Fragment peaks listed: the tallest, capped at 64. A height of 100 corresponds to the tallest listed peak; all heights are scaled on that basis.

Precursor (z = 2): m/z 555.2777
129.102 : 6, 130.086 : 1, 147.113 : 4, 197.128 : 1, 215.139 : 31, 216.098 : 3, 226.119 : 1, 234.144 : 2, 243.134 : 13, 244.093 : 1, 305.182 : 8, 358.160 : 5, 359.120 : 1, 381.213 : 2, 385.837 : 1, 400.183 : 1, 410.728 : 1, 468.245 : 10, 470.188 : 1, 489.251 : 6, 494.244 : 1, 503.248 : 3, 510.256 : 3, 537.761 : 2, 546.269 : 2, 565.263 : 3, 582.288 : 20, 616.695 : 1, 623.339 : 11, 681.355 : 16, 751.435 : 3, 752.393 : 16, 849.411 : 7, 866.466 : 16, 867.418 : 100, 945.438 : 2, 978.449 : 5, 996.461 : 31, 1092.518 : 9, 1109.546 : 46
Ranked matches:
- LEDAVNYGTK [almost certain]
Elemental formula: C48H76N12O18
Theoretical neutral mass: 1108.5401 Da
Precursor mass error: +0.7 ppm
Explained intensity: 83%
Residues whose order the peaks leave open: G8-T9
What each peak is:
* 867.418 = y8
* 1109.546 = p
* 996.461 = y9
* 215.139 = a2
* 582.288 = y5
* 752.393 = y7
* 681.355 = y6
* 243.134 = b2
* 468.245 = y4
* 305.182 = y3
* 849.411 = y8-H2O
* 129.102 = y1-H2O
* 358.160 = b3
* 978.449 = y9-H2O
* 147.113 = y1
* 510.256 = b5-H2O
* 565.263 = y5-NH3
* 546.269 = p-H2O^2
* 945.438 = b9-H2O
* 400.183 = DAVN internal
* 130.086 = y1-NH3

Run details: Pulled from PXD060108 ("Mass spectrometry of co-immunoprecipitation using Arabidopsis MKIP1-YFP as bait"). Organism(s): Arabidopsis thaliana. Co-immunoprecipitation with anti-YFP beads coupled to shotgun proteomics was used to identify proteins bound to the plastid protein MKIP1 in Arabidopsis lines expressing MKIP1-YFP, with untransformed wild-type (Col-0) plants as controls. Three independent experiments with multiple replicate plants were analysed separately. Sample details: strain: Col-0; extract: anti-YFP co-immunoprecipitate. Digestion of the proteins employed trypsin. Run on Q Exactive. Peaks come from MaxQuant's processed lists, in which most multiply charged fragments are given as 1+.